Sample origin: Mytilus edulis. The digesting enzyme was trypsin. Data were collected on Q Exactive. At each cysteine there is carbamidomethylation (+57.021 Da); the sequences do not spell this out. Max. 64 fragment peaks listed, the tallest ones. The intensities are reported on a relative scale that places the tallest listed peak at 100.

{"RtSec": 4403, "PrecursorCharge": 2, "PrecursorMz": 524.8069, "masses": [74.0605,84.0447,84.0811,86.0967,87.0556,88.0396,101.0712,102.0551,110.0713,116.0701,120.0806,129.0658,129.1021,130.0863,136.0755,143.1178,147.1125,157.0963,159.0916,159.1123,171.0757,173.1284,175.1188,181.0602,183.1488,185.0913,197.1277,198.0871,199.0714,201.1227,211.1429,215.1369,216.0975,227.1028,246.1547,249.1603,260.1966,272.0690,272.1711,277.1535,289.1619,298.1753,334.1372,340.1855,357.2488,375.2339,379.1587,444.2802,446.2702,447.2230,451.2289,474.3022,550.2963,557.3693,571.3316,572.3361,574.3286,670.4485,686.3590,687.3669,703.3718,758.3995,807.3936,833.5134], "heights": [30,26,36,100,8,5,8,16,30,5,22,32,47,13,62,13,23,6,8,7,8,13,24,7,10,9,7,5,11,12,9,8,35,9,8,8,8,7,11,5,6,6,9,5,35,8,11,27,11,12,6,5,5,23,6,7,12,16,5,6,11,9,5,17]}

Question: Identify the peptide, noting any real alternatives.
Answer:
1) TNYIISPLK	99%

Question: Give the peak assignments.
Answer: a1+ (74.0605); immonium K-NH3 (84.0811); immonium L/I (86.0967); immonium N (87.0556); y1-H2O+ (129.1021); y1-NH3+ (130.0863); immonium Y (136.0755); y1+ (147.1125); internal SP-CO (157.0963); internal IS-CO (173.1284); internal PL-CO (183.1488); internal SP (185.0913); b2-H2O+ (198.0871); b2-NH3+ (199.0714); internal IS (201.1227); internal PL (211.1429); b2+ (216.0975); internal YI-CO (249.1603); y2+ (260.1966); internal YI (277.1535); internal ISP (298.1753); y3+ (357.2488); b3+ (379.1587); y4+ (444.2802); y5+ (557.3693); y6+ (670.4485); y7+ (833.5134)

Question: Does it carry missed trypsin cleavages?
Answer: Missed cleavages: none.

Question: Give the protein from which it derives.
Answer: Uncharacterized protein (MEDL_405, A0A8S3PM81), residues 831 to 839; number of other genes with the same peptide: 3.